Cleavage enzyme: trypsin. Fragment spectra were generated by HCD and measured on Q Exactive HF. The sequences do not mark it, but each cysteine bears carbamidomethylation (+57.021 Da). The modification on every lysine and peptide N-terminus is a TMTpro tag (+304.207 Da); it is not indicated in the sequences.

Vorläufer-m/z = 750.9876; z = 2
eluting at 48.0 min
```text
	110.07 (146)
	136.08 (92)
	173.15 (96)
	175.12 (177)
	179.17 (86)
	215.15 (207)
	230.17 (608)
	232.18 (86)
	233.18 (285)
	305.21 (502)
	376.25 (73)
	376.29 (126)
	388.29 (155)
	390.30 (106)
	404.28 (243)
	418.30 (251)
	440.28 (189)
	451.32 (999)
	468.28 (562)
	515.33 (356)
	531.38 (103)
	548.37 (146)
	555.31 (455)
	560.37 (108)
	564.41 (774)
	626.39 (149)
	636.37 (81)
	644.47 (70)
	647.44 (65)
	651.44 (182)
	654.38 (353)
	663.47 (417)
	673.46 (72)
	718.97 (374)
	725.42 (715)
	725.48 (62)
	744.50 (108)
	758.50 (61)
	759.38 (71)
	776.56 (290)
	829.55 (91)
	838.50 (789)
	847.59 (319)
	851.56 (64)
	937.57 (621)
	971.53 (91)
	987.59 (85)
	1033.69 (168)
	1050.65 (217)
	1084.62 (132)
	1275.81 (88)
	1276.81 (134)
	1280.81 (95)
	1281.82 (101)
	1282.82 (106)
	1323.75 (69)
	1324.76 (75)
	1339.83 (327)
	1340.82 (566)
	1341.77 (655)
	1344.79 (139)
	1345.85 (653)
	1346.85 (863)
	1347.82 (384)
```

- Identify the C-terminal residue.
  Lysine, symbol K.

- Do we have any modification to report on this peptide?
  No modifications to list.

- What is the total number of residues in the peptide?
  8 residues in total.

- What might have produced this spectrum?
  YSVALVLK (confidence 99%)

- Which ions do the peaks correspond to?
  * 451.32 = y1 +K
* 564.41 = y2 +L
* 663.47 = y3 +V
* 776.56 = y4 +L
* 847.59 = y5 +A
* 1033.69 = y7 +SV
* 468.28 = b1 +Y
* 555.31 = b2 +S
* 654.38 = b3 +V
* 725.42 = b4 +A
* 838.50 = b5 +L
* 937.57 = b6 +V
* 1050.65 = b7 +L
* 636.37 = b3-H2O
* 440.28 = a1
* 626.39 = a3
* 136.08 = immonium Y
* 305.21 = tag ion

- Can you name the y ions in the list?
  y1, y2, y3, y4, y5 and y7.

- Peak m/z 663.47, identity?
  Ion: y3. m/z: 663.47. Corresponds to the last 3 residues (VLK), charge 1+.

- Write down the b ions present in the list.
  b1, b2, b3, b4, b5, b6 and b7.